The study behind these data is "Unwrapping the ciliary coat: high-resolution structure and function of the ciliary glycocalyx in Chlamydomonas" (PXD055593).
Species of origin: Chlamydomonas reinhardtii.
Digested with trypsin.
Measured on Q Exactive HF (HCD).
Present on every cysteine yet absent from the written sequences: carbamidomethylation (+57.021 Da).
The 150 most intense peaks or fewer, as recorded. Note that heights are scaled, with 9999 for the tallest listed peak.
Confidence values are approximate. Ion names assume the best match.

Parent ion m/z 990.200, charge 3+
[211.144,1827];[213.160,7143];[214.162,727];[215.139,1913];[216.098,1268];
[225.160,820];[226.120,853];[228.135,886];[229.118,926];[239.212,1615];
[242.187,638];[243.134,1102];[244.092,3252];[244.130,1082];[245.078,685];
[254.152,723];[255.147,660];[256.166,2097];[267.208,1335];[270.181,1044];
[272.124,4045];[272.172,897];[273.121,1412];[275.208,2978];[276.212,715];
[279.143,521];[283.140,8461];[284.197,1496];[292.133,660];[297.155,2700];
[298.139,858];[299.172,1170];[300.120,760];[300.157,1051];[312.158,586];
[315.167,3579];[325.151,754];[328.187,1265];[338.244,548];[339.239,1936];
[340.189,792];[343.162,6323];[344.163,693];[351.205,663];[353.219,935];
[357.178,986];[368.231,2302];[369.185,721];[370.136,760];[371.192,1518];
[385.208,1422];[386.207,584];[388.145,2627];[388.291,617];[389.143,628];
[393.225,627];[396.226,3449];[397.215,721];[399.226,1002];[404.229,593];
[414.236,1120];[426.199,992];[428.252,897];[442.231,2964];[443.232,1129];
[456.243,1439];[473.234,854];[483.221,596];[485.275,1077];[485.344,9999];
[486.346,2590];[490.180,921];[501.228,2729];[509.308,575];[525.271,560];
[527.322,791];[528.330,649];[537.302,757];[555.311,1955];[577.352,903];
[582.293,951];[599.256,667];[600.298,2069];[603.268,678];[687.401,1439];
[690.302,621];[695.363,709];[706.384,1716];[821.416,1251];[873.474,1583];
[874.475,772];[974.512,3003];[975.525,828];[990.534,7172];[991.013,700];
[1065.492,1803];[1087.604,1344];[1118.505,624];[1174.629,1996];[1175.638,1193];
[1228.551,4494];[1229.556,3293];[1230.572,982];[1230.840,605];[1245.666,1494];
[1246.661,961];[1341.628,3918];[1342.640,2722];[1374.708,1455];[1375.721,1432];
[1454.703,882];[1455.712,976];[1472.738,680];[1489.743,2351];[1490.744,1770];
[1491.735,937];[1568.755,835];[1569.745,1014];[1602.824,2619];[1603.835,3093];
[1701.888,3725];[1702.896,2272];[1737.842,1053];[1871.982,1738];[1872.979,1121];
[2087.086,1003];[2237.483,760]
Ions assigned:
| m/z | ion |
|---|---|
| 485.344 | y4 |
| 213.160 | b2 |
| 343.162 | ADGV internal |
| 272.124 | DGV internal |
| 1701.888 | y16 |
| 244.092 | ADG internal |
| 1603.835 | y15 isotope |
| 974.512 | y9 |
| 275.208 | y2 |
| 388.145 | DSQG internal |
| 1602.824 | y15 |
| 486.346 | y4 isotope |
| 1489.743 | y14 |
| 1702.896 | y16 isotope |
| 256.166 | GVV internal |
| 1174.629 | y11 |
| 555.311 | b6 |
| 339.239 | PIK internal |
| 1490.744 | y14 isotope |
| 1871.982 | y18 |
| 873.474 | y8 |
| 371.192 | DGVV internal |
| 284.197 | b3 |
| 1245.666 | y12 |
| 1374.708 | y13 |
| 456.243 | b5 |
| 687.401 | y6 |
| 1375.721 | y13 isotope |
| 273.121 | SQG internal |
| 1087.604 | y10 |
| 328.187 | VID internal |
| 1175.638 | y11 isotope |
| 299.172 | QGI internal |
| 1872.979 | y18 isotope |
| 300.157 | IAD internal |
| 270.181 | GIV internal |
| 2087.086 | y20 |
| 399.226 | b4 |
| 357.178 | IADG internal |
| 1246.661 | y12 isotope |
| 1491.735 | y14 2nd isotope |
| 428.252 | a5 |
| 527.322 | a6 |
| 874.475 | y8 isotope |
| 300.120 | SDP internal |
| 537.302 | b6-H2O |
| 214.162 | b2 isotope |
| 276.212 | y2 isotope |
| 344.163 | ADGV internal isotope |
| 388.291 | y3 |
Likeliest peptide: VIADGVVIDSQGIVLDEASLTGESDPIKK
Certainty: 99%
Elemental formula: C129H218N32O47
Monoisotopic mass: 2967.5652 Da
Matched intensity: 48%
Cleavages seen: 20 of 28
Residues the ladder does not order: V1-I2, V7-D9, S10-Q11, G12-I13, G22-E23, S24-D25